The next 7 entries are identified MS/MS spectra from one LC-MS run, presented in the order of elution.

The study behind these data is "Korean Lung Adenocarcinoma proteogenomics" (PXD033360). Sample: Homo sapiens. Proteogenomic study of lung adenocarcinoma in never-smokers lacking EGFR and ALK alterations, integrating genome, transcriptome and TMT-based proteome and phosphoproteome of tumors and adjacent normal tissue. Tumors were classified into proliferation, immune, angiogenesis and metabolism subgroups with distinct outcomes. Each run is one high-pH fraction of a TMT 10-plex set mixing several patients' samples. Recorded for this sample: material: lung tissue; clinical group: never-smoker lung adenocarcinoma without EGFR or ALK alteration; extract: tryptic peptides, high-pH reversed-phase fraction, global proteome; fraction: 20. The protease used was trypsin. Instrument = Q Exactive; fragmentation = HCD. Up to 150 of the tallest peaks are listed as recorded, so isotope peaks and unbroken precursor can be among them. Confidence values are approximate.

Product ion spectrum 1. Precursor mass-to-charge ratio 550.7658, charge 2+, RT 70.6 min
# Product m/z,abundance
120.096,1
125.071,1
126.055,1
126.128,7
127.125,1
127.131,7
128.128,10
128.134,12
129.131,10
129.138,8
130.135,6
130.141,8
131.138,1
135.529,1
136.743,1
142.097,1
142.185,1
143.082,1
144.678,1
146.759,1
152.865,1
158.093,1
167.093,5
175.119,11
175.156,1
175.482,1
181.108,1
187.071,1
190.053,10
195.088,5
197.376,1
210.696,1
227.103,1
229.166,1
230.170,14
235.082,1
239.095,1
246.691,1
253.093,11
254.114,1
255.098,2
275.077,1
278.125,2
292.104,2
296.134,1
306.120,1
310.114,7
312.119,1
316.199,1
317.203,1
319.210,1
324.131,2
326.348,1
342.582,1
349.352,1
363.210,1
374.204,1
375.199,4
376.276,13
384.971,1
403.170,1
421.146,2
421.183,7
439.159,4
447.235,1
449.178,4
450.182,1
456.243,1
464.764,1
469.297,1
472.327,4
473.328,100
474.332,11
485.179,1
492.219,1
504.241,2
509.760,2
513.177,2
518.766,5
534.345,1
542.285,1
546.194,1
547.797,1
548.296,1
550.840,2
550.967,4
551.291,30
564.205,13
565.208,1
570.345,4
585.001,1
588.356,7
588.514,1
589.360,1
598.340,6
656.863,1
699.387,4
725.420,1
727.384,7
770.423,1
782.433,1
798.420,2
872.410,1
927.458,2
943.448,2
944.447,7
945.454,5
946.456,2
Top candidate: (ac)-M(ox)EGHDPK(tmt)
Estimated probability: 0.99
PTMs: acetylation on the N-terminus, oxidation on M1 and a TMT 6/10/11-plex tag on K7
Explained intensity: 67%
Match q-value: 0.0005
Taxon: Homo sapiens
Interpreted peaks: 376.276 y1, 473.328 y2, 588.356 y3, 725.420 y4, 363.210 y4(2+), 782.433 y5, 456.243 y6(2+), 190.053 b1, 513.177 b4, 570.345 y3-H2O, 447.235 y6-H2O(2+), 255.098 b2-CH4SO, 312.119 b3-CH4SO, 449.178 b4-CH4SO, 564.205 b5-CH4SO, 485.179 a4, 518.766 parent-CH4SO(2+), 167.093 int GH-CO, 187.071 int EG, 195.088 int GH, 253.093 int HD, 306.120 int EGH-H2O, 310.114 int GHD, 324.131 int EGH, 439.159 int EGHD, 230.170 whole tag, 126.128 tag reporter, 127.125 tag reporter, 127.131 tag reporter, 128.128 tag reporter, 128.134 tag reporter, 129.131 tag reporter, 129.138 tag reporter, 130.135 tag reporter, 130.141 tag reporter, 131.138 tag reporter, 450.182 b4-CH4SO M+1, 474.332 y2 M+1, 565.208 b5-CH4SO M+1, 589.360 y3 M+1

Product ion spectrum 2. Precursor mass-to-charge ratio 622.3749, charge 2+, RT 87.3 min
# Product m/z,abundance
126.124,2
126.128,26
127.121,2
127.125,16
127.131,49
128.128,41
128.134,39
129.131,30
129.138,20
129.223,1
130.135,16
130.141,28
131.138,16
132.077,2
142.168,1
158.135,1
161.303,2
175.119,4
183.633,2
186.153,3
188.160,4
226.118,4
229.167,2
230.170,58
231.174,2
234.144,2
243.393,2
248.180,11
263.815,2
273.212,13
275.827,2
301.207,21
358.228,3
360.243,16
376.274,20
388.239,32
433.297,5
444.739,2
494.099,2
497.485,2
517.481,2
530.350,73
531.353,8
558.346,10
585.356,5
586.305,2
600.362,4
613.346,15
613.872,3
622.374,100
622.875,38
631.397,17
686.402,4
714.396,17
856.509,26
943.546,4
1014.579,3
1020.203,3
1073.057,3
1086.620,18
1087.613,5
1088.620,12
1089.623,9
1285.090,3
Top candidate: (tmt)-ASPQTPGK(tmt)
Estimated probability: 0.99
PTMs: a TMT 6/10/11-plex tag on the N-terminus and a TMT 6/10/11-plex tag on K8
Explained intensity: 85%
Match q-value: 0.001
Taxon: Homo sapiens
Interpreted peaks: 376.274 y1, 433.297 y2, 530.350 y3, 631.397 y4, 856.509 y6, 943.546 y7, 301.207 b1, 388.239 b2, 613.346 b4, 714.396 b5, 273.212 a1, 360.243 a2, 585.356 a4, 686.402 a5, 622.374 parent(2+), 226.118 int PQ, 230.170 whole tag, 126.124 tag reporter, 126.128 tag reporter, 127.121 tag reporter, 127.125 tag reporter, 127.131 tag reporter, 128.128 tag reporter, 128.134 tag reporter, 129.131 tag reporter, 129.138 tag reporter, 130.135 tag reporter, 130.141 tag reporter, 131.138 tag reporter, 231.174 whole tag M+1, 531.353 y3 M+1, 622.875 parent(2+) M+1

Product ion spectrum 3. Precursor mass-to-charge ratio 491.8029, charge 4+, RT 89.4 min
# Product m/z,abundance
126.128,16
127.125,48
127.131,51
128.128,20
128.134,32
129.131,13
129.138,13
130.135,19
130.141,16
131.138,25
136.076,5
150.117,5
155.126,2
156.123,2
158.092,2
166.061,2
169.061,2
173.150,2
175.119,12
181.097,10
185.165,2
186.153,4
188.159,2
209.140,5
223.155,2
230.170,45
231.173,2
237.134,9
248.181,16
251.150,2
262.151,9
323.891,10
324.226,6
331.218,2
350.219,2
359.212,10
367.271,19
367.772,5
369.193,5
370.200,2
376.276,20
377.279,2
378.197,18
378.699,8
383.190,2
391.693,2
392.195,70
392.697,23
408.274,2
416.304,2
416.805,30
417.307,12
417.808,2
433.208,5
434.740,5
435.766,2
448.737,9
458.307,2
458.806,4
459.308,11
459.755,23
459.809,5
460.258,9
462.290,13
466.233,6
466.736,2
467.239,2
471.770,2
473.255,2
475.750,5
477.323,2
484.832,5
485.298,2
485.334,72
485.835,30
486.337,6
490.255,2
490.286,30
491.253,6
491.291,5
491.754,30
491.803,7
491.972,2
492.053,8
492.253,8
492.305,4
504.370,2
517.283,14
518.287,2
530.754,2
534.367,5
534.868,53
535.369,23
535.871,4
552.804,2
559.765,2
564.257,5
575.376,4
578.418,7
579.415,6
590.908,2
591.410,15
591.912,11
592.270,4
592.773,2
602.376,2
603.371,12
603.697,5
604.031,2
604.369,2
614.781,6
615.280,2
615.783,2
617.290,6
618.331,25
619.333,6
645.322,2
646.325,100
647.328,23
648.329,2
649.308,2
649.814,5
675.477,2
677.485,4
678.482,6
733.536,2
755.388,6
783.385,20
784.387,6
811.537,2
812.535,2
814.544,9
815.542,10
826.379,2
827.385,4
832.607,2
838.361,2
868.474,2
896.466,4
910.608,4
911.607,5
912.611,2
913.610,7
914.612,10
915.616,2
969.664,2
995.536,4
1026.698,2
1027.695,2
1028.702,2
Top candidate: (tmt)-ETGEHLVHVK(tmt)K(tmt)
Estimated probability: 0.99
PTMs: a TMT 6/10/11-plex tag on the N-terminus, a TMT 6/10/11-plex tag on K10 and a TMT 6/10/11-plex tag on K11
Explained intensity: 68%
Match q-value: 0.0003
Taxon: Homo sapiens
Interpreted peaks: 376.276 y1, 733.536 y2, 367.271 y2(2+), 832.607 y3, 416.805 y3(2+), 969.664 y4, 485.334 y4(2+), 323.891 y4(3+), 534.868 y5(2+), 591.410 y6(2+), 359.212 b1, 517.283 b3, 646.325 b4, 783.385 b5, 392.195 b5(2+), 896.466 b6, 448.737 b6(2+), 995.536 b7, 383.190 b5-H2O(2+), 331.218 a1, 618.331 a4, 755.388 a5, 868.474 a6, 491.803 parent(4+), 209.140 int VH-CO, 223.155 int HL-CO, 237.134 int VH, 251.150 int HL, 350.219 int HLV, 230.170 whole tag, 126.128 tag reporter, 127.125 tag reporter, 127.131 tag reporter, 128.128 tag reporter, 128.134 tag reporter, 129.131 tag reporter, 129.138 tag reporter, 130.135 tag reporter, 130.141 tag reporter, 131.138 tag reporter, 231.173 whole tag M+1, 324.226 y4(3+) M+1, 367.772 y2(2+) M+1, 377.279 y1 M+1, 392.697 b5(2+) M+1, 417.307 y3(2+) M+1, 417.808 y3(2+) M+2, 485.835 y4(2+) M+1, 486.337 y4(2+) M+2, 492.053 parent(4+) M+1, 492.305 parent(4+) M+2, 518.287 b3 M+1, 535.369 y5(2+) M+1, 535.871 y5(2+) M+2, 591.912 y6(2+) M+1, 619.333 a4 M+1, 647.328 b4 M+1, 648.329 b4 M+2, 784.387 b5 M+1

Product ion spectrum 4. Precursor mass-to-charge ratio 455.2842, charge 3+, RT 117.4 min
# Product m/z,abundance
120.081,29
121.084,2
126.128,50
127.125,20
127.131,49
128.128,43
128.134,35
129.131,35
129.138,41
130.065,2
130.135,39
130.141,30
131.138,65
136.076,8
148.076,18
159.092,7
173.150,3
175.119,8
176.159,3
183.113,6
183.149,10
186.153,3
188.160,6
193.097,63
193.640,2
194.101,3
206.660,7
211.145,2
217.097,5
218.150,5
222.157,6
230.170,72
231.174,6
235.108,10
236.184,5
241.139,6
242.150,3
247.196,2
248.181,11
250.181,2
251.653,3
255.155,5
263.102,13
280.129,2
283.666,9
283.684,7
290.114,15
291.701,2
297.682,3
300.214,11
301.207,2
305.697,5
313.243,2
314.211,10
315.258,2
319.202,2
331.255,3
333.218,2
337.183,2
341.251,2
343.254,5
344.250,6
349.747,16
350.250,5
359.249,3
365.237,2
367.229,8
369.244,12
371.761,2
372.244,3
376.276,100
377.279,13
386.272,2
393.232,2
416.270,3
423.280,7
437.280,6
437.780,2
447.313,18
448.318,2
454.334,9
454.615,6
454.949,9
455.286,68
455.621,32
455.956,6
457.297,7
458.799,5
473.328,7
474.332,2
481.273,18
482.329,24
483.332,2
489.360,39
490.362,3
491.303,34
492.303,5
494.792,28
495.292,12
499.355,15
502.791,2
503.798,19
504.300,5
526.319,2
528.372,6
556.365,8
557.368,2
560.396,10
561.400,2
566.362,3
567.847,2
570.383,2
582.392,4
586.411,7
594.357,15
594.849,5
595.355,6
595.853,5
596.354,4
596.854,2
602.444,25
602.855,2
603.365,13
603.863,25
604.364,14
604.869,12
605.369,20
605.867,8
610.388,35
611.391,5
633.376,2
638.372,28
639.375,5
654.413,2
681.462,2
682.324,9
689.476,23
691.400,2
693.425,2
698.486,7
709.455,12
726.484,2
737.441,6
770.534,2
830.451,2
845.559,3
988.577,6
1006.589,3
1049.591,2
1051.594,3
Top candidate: (tmt)-RIQVFDK(tmt)
Estimated probability: 0.90
PTMs: a TMT 6/10/11-plex tag on the N-terminus and a TMT 6/10/11-plex tag on K7
Explained intensity: 56%
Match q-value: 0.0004
Taxon: Homo sapiens
Interpreted peaks: 376.276 y1, 491.303 y2, 638.372 y3, 737.441 y4, 386.272 b1, 193.640 b1(2+), 499.355 b2, 250.181 b2(2+), 314.211 b3(2+), 726.484 b4, 437.280 b5(2+), 988.577 b6, 494.792 b6(2+), 359.249 y1-NH3, 482.329 b2-NH3, 610.388 b3-NH3, 305.697 b3-NH3(2+), 709.455 b4-NH3, 698.486 a4, 455.286 parent(3+), 120.081 imm F, 230.170 whole tag, 126.128 tag reporter, 127.125 tag reporter, 127.131 tag reporter, 128.128 tag reporter, 128.134 tag reporter, 129.131 tag reporter, 129.138 tag reporter, 130.135 tag reporter, 130.141 tag reporter, 131.138 tag reporter, 121.084 imm F M+1, 231.174 whole tag M+1, 377.279 y1 M+1, 437.780 b5(2+) M+1, 455.621 parent(3+) M+1, 455.956 parent(3+) M+2, 483.332 b2-NH3 M+1, 492.303 y2 M+1, 495.292 b6(2+) M+1, 611.391 b3-NH3 M+1, 639.375 y3 M+1

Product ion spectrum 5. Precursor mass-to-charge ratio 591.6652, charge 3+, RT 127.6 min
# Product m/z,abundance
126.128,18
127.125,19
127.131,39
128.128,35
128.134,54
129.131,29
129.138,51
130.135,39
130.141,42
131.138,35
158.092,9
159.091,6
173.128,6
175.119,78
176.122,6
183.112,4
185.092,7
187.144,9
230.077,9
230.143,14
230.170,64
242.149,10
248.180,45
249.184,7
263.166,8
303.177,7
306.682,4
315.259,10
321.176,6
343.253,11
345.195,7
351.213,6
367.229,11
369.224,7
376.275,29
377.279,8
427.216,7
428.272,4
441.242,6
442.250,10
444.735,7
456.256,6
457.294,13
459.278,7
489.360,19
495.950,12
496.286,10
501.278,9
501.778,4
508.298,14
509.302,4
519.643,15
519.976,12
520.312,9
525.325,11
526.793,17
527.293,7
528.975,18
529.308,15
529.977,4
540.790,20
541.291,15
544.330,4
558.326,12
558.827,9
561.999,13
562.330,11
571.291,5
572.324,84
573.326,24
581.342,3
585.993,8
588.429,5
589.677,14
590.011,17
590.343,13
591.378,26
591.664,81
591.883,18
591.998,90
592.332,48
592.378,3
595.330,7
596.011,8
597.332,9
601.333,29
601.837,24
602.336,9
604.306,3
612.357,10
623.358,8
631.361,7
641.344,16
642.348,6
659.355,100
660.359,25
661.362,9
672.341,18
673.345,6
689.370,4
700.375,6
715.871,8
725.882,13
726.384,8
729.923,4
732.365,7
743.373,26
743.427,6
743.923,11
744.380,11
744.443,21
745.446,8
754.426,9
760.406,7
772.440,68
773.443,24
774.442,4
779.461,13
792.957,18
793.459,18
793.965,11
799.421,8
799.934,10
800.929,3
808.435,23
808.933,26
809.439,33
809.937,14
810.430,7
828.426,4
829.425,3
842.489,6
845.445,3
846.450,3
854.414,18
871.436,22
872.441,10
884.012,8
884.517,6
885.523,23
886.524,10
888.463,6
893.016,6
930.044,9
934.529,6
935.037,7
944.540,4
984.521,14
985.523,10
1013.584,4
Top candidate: (tmt)-LNDSILQATEQRR
Estimated probability: 0.99
PTMs: a TMT 6/10/11-plex tag on the N-terminus
Explained intensity: 63%
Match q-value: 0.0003
Taxon: Homo sapiens
Interpreted peaks: 175.119 y1, 459.278 y3, 230.143 y3(2+), 689.370 y5, 760.406 y6, 888.463 y7, 444.735 y7(2+), 501.278 y8(2+), 601.333 y10(2+), 715.871 y12(2+), 343.253 b1, 457.294 b2, 572.324 b3, 659.355 b4, 772.440 b5, 885.523 b6, 1013.584 b7, 799.934 b12(2+), 158.092 y1-NH3, 442.250 y3-NH3, 571.291 y4-NH3, 672.341 y5-NH3, 743.373 y6-NH3, 871.436 y7-NH3, 984.521 y8-NH3, 641.344 b4-H2O, 754.426 b5-H2O, 315.259 a1, 544.330 a3, 631.361 a4, 744.443 a5, 585.993 parent-NH3(3+), 591.664 parent(3+), 230.077 int ND, 242.149 int LQ, 230.170 whole tag, 126.128 tag reporter, 127.125 tag reporter, 127.131 tag reporter, 128.128 tag reporter, 128.134 tag reporter, 129.131 tag reporter, 129.138 tag reporter, 130.135 tag reporter, 130.141 tag reporter, 131.138 tag reporter, 176.122 y1 M+1, 501.778 y8(2+) M+1, 573.326 b3 M+1, 591.998 parent(3+) M+1, 592.332 parent(3+) M+2, 601.837 y10(2+) M+1, 602.336 y10(2+) M+2, 642.348 b4-H2O M+1, 660.359 b4 M+1, 661.362 b4 M+2, 673.345 y5-NH3 M+1, 744.380 y6-NH3 M+1, 745.446 a5 M+1, 773.443 b5 M+1, 774.442 b5 M+2, 872.441 y7-NH3 M+1, 886.524 b6 M+1, 985.523 y8-NH3 M+1

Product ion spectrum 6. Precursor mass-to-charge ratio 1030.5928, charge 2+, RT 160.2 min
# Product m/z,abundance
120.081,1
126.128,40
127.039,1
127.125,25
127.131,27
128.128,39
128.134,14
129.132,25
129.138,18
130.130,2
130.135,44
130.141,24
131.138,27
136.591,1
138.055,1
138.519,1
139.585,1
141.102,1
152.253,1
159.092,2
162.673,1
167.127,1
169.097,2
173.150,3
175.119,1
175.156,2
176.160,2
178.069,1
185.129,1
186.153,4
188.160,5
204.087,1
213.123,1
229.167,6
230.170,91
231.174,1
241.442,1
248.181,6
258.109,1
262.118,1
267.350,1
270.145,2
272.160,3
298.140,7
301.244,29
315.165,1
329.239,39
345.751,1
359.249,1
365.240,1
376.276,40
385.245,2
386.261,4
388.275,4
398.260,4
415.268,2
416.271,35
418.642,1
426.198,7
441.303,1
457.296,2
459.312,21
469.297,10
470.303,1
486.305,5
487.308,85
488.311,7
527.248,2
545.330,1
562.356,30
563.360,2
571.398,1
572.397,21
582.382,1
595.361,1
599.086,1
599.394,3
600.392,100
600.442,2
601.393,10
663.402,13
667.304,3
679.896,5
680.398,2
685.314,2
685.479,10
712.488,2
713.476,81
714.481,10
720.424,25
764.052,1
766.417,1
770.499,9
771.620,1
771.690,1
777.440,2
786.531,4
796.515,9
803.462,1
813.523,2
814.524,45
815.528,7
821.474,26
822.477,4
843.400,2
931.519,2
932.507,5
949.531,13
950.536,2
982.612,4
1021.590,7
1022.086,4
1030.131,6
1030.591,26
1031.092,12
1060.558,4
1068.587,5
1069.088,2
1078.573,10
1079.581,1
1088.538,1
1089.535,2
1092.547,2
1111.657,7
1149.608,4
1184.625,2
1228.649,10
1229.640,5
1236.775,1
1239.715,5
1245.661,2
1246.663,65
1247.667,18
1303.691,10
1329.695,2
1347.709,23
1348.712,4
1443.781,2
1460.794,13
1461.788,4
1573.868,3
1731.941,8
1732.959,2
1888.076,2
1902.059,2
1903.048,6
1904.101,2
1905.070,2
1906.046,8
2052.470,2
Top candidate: (tmt)-VSALLTPAEQTGTWK(tmt)
Estimated probability: 0.99
PTMs: a TMT 6/10/11-plex tag on the N-terminus and a TMT 6/10/11-plex tag on K15
Explained intensity: 89%
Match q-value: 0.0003
Taxon: Homo sapiens
Interpreted peaks: 376.276 y1, 562.356 y2, 663.402 y3, 720.424 y4, 821.474 y5, 949.531 y6, 1078.573 y7, 1149.608 y8, 1246.663 y9, 1347.709 y10, 1460.794 y11, 1573.868 y12, 1731.941 y14, 329.239 b1, 416.271 b2, 487.308 b3, 600.392 b4, 713.476 b5, 814.524 b6, 982.612 b8, 1111.657 b9, 1239.715 b10, 359.249 y1-NH3, 545.330 y2-NH3, 803.462 y5-H2O, 931.519 y6-H2O, 932.507 y6-NH3, 1060.558 y7-H2O, 1228.649 y9-H2O, 1329.695 y10-H2O, 1443.781 y11-NH3, 398.260 b2-H2O, 469.297 b3-H2O, 582.382 b4-H2O, 796.515 b6-H2O, 301.244 a1, 388.275 a2, 459.312 a3, 572.397 a4, 685.479 a5, 786.531 a6, 1021.590 parent-H2O(2+), 1030.591 parent(2+), 141.102 int PA-CO, 169.097 int PA, 185.129 int AL, 258.109 int EQ, 270.145 int TPA, 272.160 int SAL, 298.140 int PAE, 385.245 int SALL, 426.198 int PAEQ, 527.248 int PAEQT, 159.092 imm W, 230.170 whole tag, 126.128 tag reporter, 127.125 tag reporter, 127.131 tag reporter, 128.128 tag reporter, 128.134 tag reporter, 129.132 tag reporter, 129.138 tag reporter, 130.130 tag reporter, 130.135 tag reporter, 130.141 tag reporter, 131.138 tag reporter, 231.174 whole tag M+1, 470.303 b3-H2O M+1, 488.311 b3 M+1, 563.360 y2 M+1, 601.393 b4 M+1, 714.481 b5 M+1, 815.528 b6 M+1, 822.477 y5 M+1, 950.536 y6 M+1, 1022.086 parent-H2O(2+) M+1, 1031.092 parent(2+) M+1, 1079.581 y7 M+1, 1247.667 y9 M+1, 1348.712 y10 M+1, 1461.788 y11 M+1

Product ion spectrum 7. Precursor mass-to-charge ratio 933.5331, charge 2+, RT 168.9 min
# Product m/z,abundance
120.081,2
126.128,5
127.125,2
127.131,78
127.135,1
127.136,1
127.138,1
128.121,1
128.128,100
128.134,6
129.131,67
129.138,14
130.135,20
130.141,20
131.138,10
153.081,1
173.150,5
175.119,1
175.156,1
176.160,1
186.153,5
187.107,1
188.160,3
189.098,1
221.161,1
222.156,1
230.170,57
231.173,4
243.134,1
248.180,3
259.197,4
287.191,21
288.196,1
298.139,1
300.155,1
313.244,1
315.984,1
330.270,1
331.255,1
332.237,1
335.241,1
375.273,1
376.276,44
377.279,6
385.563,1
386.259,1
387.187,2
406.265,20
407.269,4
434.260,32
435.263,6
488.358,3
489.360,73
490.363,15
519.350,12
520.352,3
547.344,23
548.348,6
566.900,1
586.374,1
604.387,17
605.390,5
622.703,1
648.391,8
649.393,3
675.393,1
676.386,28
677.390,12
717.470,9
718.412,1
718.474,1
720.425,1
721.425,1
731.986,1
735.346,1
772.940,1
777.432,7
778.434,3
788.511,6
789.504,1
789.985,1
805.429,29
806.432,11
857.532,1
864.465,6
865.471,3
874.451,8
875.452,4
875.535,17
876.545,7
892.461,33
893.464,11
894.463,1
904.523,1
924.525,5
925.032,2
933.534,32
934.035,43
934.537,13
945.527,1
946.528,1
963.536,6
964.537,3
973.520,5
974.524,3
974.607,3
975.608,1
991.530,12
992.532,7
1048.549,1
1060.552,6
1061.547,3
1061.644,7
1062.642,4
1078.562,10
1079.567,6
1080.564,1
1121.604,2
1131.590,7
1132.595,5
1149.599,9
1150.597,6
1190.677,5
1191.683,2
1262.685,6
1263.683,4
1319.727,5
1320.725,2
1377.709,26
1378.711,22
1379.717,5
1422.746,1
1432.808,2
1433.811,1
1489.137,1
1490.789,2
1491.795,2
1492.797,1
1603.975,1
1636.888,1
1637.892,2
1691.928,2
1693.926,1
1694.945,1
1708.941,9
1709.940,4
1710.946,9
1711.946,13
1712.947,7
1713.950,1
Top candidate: (tmt)-GFLEESVSALDIK(tmt)
Estimated probability: 0.99
PTMs: a TMT 6/10/11-plex tag on the N-terminus and a TMT 6/10/11-plex tag on K13
Explained intensity: 92%
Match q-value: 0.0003
Taxon: Homo sapiens
Interpreted peaks: 376.276 y1, 489.360 y2, 604.387 y3, 717.470 y4, 788.511 y5, 875.535 y6, 974.607 y7, 1061.644 y8, 1190.677 y9, 1319.727 y10, 1432.808 y11, 287.191 b1, 434.260 b2, 547.344 b3, 676.386 b4, 805.429 b5, 892.461 b6, 991.530 b7, 1078.562 b8, 1149.599 b9, 1262.685 b10, 1377.709 b11, 1490.789 b12, 586.374 y3-H2O, 857.532 y6-H2O, 874.451 b6-H2O, 973.520 b7-H2O, 1060.552 b8-H2O, 1131.590 b9-H2O, 259.197 a1, 406.265 a2, 519.350 a3, 648.391 a4, 777.432 a5, 864.465 a6, 963.536 a7, 1121.604 a9, 924.525 parent-H2O(2+), 933.534 parent(2+), 187.107 int SV, 243.134 int LE, 300.155 int ALD, 387.187 int SALD, 120.081 imm F, 230.170 whole tag, 126.128 tag reporter, 127.125 tag reporter, 127.131 tag reporter, 127.135 tag reporter, 127.136 tag reporter, 127.138 tag reporter, 128.121 tag reporter, 128.128 tag reporter, 128.134 tag reporter, 129.131 tag reporter, 129.138 tag reporter, 130.135 tag reporter, 130.141 tag reporter, 131.138 tag reporter, 231.173 whole tag M+1, 288.196 b1 M+1, 377.279 y1 M+1, 407.269 a2 M+1, 435.263 b2 M+1, 490.363 y2 M+1, 520.352 a3 M+1, 548.348 b3 M+1, 605.390 y3 M+1, 649.393 a4 M+1, 677.390 b4 M+1, 718.474 y4 M+1, 778.434 a5 M+1, 806.432 b5 M+1, 865.471 a6 M+1, 875.452 b6-H2O M+1, 876.545 y6 M+1, 893.464 b6 M+1, 894.463 b6 M+2, 925.032 parent-H2O(2+) M+1, 934.035 parent(2+) M+1, 934.537 parent(2+) M+2, 964.537 a7 M+1, 974.524 b7-H2O M+1, 975.608 y7 M+1, 992.532 b7 M+1, 1061.547 b8-H2O M+1, 1062.642 y8 M+1, 1079.567 b8 M+1, 1080.564 b8 M+2, 1132.595 b9-H2O M+1, 1150.597 b9 M+1, 1191.683 y9 M+1, 1263.683 b10 M+1, 1320.725 y10 M+1, 1378.711 b11 M+1, 1379.717 b11 M+2, 1433.811 y11 M+1, 1491.795 b12 M+1, 1492.797 b12 M+2